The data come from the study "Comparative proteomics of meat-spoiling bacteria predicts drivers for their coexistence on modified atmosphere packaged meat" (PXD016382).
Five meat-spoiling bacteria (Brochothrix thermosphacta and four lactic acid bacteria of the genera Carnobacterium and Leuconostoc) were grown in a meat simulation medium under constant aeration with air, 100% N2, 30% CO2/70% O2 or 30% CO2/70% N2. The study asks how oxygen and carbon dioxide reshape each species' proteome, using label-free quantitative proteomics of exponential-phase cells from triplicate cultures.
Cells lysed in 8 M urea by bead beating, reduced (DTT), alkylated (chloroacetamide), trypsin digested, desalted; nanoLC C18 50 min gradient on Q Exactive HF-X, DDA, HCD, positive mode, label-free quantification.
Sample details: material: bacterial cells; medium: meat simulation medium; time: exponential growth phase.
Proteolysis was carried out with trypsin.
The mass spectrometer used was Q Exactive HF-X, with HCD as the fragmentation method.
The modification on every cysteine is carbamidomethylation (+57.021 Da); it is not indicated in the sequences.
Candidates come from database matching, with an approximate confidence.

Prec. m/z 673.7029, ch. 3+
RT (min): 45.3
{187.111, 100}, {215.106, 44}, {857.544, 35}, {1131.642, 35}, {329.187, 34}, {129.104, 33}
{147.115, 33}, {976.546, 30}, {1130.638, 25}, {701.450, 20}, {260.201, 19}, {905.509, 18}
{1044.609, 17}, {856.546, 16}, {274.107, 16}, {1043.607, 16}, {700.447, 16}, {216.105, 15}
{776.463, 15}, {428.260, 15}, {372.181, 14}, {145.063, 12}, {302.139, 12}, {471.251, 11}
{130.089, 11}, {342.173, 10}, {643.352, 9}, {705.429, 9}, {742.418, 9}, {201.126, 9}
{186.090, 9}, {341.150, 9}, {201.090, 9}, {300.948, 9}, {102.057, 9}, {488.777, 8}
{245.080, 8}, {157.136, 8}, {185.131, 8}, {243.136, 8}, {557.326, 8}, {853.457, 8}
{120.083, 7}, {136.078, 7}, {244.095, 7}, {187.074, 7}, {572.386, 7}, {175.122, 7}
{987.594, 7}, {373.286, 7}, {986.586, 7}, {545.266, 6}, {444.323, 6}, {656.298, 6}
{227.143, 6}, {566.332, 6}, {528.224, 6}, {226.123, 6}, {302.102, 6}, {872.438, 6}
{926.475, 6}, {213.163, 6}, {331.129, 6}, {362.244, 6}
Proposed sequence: ANKTDLVN[Deamidated]SVAEATELSKK (highly likely, 95%)
Modified residues: deamidation on N8
Mass error: +16.7 ppm
Intensity explained: 24%
Backbone bonds with an ion: 10 of 18
Measured neutral mass: 2018.087 Da
Fragment ions: 147.115: y1 | 362.244: y3 | 705.429: y6 | 776.463: y7 | 905.509: y8 | 976.546: y9 | 488.777: y9^2 | 853.457: y16^2 | 186.090: b2 | 643.352: b6 | 742.418: b7 | 129.104: y1-H2O | 130.089: y1-NH3 | 926.475: b9-H2O | 102.057: immonium E